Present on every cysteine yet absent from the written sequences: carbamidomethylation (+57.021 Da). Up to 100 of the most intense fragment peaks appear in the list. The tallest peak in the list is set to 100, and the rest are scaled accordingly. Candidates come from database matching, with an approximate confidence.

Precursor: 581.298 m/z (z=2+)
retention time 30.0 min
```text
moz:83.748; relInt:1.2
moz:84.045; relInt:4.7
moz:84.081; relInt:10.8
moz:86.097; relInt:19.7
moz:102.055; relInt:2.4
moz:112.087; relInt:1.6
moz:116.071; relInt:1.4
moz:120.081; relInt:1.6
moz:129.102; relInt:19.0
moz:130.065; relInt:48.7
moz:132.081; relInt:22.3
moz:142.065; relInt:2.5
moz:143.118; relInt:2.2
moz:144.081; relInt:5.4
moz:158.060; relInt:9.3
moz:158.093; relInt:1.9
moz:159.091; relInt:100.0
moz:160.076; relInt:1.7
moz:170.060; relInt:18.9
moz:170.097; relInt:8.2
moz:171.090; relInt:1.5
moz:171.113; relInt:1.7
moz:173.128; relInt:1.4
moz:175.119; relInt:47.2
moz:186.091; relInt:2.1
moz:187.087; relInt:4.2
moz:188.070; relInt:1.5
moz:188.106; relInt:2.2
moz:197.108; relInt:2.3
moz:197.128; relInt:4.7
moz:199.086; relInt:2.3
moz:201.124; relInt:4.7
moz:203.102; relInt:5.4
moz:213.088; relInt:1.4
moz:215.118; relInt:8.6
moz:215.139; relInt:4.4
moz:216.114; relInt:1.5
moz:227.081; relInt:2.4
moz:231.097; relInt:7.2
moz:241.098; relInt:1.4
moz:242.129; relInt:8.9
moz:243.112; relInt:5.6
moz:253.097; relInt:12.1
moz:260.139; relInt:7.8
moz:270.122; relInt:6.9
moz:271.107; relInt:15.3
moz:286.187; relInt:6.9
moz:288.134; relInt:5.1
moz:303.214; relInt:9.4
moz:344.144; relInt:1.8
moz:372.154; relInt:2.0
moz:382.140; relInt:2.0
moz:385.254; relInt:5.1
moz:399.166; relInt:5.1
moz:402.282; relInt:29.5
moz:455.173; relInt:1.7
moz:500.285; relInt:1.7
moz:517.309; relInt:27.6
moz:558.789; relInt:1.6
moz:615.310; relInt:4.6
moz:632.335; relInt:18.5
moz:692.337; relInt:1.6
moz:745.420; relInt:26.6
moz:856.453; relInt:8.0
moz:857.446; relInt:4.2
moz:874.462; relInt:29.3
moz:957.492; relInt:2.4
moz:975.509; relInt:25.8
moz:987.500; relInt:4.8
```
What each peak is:
ion	m/z
y(1)	175.119
y(2)	303.214
y(3)	402.282
y(4)	517.309
y(5)	632.335
y(6)	745.420
y(7)	874.462
y(8)	975.509
b(2)	288.134
y(1)-NH3	158.093
y(2)-NH3	286.187
y(3)-NH3	385.254
y(4)-NH3	500.285
y(5)-NH3	615.310
y(7)-H2O	856.453
y(8)-H2O	957.492
b(2)-H2O	270.122
b(3)-H2O	399.166
a(2)	260.139
internal TE-CO	203.102
internal TE-H2O	213.088
internal TE	231.097
internal LDD	344.144
imm E-H2O	84.045
imm K-NH3	84.081
imm L/I	86.097
imm E	102.055
imm R-NH3	112.087
imm W	159.091
Matches:
- WTELDDVKR [99%]
Formula: C51H80N14O17
Monoisotopic mass: 1160.5826 Da
Matched intensity: 63%
Bonds covered: 8 of 8
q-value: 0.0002
Protein's organism: Homo sapiens
Stretches of unproven order: none

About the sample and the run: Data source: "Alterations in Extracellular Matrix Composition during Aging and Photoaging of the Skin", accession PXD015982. Species: Homo sapiens. Sample details: material: skin, inner arm (sun-protected). For digestion, trypsin was used. Instrument used: LTQ Orbitrap Velos.